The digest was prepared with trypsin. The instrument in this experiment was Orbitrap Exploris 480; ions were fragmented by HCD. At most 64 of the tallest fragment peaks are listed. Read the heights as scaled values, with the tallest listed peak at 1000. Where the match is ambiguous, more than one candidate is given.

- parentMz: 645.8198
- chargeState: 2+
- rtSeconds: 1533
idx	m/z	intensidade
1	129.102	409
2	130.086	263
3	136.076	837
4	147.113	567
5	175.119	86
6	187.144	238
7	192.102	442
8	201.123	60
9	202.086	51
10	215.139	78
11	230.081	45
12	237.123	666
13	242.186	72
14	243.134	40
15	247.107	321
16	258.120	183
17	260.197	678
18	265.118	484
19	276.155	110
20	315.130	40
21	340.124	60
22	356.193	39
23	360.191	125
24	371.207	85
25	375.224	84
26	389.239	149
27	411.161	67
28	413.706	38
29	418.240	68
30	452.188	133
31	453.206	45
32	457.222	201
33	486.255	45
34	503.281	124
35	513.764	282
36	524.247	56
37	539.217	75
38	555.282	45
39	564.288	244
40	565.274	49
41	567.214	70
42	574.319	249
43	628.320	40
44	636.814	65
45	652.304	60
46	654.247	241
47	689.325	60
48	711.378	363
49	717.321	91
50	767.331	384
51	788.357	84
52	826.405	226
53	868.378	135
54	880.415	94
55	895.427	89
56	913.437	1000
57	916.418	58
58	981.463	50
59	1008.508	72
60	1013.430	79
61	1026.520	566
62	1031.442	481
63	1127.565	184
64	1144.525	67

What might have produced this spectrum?
1) YTISDHAQDLK | 99%

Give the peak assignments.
{"y1+": 147.11, "y2+": 260.20, "y3+": 375.22, "y4+": 503.28, "y5+": 574.32, "y6+": 711.38, "y6++": 356.19, "y7+": 826.41, "y7++": 413.71, "y8+": 913.44, "y8++": 457.22, "y9+": 1026.52, "y9++": 513.76, "y10+": 1127.57, "y10++": 564.29, "b2+": 265.12, "b6+": 717.32, "b7+": 788.36, "b8+": 916.42, "b9+": 1031.44, "b10+": 1144.53, "y1-H2O+": 129.10, "y1-NH3+": 130.09, "y2-H2O+": 242.19, "y4-NH3+": 486.26, "y8-H2O+": 895.43, "y9-H2O+": 1008.51, "y10-H2O++": 555.28, "b2-H2O+": 247.11, "b3-H2O+": 360.19, "b9-H2O+": 1013.43, "a2+": 237.12, "a6+": 689.33, "precursor-H2O++": 636.81, "TI-CO internal": 187.14, "IS internal": 201.12, "TI internal": 215.14, "AQD internal": 315.13, "SDH internal": 340.12, "SDHA internal": 411.16, "DHAQ internal": 452.19, "ISDH internal": 453.21, "imm. Y": 136.08}

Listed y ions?
y1, y2, y3, y4, y5, y6, y7, y8, y9 and y10.

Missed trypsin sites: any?
It has none.

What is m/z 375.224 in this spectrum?
At m/z 375.224: y3+, corresponding to the last 3 residues (DLK), charge 1+.

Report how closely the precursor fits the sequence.
From the calculated m/z, 645.8199, an error of -0.1 ppm follows.